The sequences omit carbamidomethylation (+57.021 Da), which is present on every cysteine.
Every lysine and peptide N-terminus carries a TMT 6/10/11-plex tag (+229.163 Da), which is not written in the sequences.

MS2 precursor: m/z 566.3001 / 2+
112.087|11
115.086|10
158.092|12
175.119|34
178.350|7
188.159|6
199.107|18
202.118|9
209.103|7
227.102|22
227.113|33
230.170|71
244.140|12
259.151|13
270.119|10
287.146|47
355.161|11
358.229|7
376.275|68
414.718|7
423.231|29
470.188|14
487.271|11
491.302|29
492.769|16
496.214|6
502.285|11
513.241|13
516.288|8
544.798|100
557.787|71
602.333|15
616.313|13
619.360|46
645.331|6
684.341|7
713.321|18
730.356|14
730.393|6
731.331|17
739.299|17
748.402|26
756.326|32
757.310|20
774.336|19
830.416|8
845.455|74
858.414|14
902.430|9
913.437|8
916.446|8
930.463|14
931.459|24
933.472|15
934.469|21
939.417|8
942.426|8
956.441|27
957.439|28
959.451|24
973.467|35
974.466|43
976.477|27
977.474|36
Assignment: QEENQVR (strong, 90%)
Modified residues: only the fixed ones | Elemental formula: C43[13C]4H79N14[15N]O17 | Monoisotopic mass: 1130.5883 Da | Matched intensity: 20% | Protein's organism: Mus musculus | Precursor neutral mass: 1130.586 Da | Order not shown by the fragments: none
Matched peaks: 112.087 [imm R-NH3] | 158.092 [y1-NH3] | 175.119 [y1] | 230.170 [tag ion] | 358.229 [b1] | 487.271 [b2] | 516.288 [y4] | 557.787 [precursor-NH3^2+] | 616.313 [b3] | 645.331 [y5] | 730.356 [b4] | 830.416 [a5] | 858.414 [b5]

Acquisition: The study covers Homo sapiens and Mus musculus. Cryo-pulverized tumors lysed in 8M urea, LysC/trypsin digested, TMT11 labelled, high-pH RP fractionated (96 to 25 fractions); Fe-NTA phosphopeptide enrichment; Easy-nLC 1200 with Orbitrap Fusion Lumos, HCD. Digestion was done with trypsin. Which fragmentation method? HCD.